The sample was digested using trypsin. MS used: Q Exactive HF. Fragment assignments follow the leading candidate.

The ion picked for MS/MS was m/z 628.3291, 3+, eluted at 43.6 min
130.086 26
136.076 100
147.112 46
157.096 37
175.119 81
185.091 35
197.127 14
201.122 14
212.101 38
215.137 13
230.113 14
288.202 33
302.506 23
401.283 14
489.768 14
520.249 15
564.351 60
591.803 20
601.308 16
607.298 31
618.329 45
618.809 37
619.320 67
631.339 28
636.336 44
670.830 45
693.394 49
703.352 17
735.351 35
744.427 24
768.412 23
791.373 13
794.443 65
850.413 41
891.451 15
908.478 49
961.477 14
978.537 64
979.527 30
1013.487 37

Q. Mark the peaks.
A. y1 +R = 175.119; y2 +L = 288.202; y3 +I = 401.283; y4 +Y = 564.351; y5 +E = 693.394; y6 +T = 794.443; y7 +N = 908.478; b6 = 636.336; y7-NH3 = 891.451; b5-NH3 = 520.249; b6-H2O = 618.329; b6-NH3 = 619.320; internal-VP = 197.127; internal-PN = 212.101; imm(Y) = 136.076

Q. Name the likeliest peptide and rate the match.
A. QALHSVPNQNTEYILR (confident, 99%)

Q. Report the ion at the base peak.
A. m/z 136.076 corresponds to imm(Y), i.e. the immonium ion of tyrosine.

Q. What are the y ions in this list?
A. y1, y2, y3, y4, y5, y6 and y7.